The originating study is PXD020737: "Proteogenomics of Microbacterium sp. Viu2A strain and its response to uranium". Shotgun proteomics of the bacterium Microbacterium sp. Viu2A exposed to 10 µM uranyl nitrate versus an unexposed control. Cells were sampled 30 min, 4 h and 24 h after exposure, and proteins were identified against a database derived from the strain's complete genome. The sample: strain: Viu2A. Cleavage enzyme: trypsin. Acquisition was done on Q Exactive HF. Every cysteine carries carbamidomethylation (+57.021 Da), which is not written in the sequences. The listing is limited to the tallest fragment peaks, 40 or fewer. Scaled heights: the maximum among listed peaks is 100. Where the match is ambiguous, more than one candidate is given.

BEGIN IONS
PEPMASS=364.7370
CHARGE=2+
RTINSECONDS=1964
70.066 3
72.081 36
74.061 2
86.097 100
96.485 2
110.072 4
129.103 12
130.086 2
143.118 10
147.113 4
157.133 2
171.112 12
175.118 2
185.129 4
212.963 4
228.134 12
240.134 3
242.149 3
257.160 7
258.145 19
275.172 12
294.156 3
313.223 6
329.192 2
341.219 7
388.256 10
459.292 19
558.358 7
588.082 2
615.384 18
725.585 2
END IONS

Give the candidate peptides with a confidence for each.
{"LGVAIQK": "almost certain"}

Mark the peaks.
72.081 (Imm-V), 86.097 (Imm-L/I), 129.103 (y1-H2O), 130.086 (y1-NH3), 143.118 (a2), 147.113 (y1), 157.133 (internal-AI-CO), 171.112 (b2), 185.129 (internal-AI), 228.134 (internal-GVA), 242.149 (internal-IQ), 257.160 (y2-H2O), 258.145 (y2-NH3), 275.172 (y2), 313.223 (a4), 341.219 (b4), 388.256 (y3), 459.292 (y4), 558.358 (y5), 615.384 (y6)

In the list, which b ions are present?
b2 and b4.

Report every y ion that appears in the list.
y1, y2, y3, y4, y5 and y6.

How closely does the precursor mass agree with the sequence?
The error is +0.3 ppm, given a calculated m/z of 364.7369.